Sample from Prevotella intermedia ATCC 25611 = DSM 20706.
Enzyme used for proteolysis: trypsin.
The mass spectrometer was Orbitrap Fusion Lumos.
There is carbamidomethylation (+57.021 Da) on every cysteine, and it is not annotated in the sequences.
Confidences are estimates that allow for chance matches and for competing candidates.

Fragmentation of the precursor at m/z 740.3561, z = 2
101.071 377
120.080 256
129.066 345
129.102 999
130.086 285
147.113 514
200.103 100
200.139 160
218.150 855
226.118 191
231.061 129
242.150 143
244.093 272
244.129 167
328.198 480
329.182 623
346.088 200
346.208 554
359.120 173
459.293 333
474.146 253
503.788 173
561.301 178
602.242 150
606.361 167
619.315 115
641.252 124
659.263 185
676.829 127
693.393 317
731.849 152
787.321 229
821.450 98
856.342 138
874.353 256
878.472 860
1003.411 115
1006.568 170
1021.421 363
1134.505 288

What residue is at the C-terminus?
K, lysine.

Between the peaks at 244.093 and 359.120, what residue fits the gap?
The residue mass of aspartate (D) is 115.027, which matches the gap of 115.027.

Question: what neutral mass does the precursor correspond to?
1478.698 Da; that is (m/z − 1.00728) times 2.

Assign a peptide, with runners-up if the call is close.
{"GADDDKGQSFIQAK": "high"}

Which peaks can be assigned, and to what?
mz,ion
129.10,y1-H2O
878.47,y8
218.15,y2
329.18,y3-NH3
346.21,y3
147.11,y1
328.20,y3-H2O
101.07,a2
1021.42,b10
129.07,b2
459.29,y4
693.39,y6
1134.51,b11
130.09,y1-NH3
244.09,b3
120.08,immonium F
874.35,b9
474.15,b5
787.32,b8
346.09,internal DDD
659.26,b7
561.30,y10++
503.79,y9++
359.12,b4
1006.57,y9
606.36,y5
244.13,internal DK
200.14,y2-H2O
731.85,p-NH3++
602.24,b6
242.15,internal IQ
856.34,b9-H2O
231.06,internal DD
641.25,b7-H2O
1003.41,b10-H2O
200.10,internal QA
821.45,y7

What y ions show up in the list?
y1, y2, y3, y4, y5, y6, y7, y8, y9 and y10.

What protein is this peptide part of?
M20/M25/M40 family peptidase (PIOMA14_I_1925, A0A0T7AN73), residues 116 to 129 (shared; other genes: 13).

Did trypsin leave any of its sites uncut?
Yes; the enzyme missed 1, after K6.

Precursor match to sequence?
Calculation gives m/z 740.3573, hence an error of -1.7 ppm.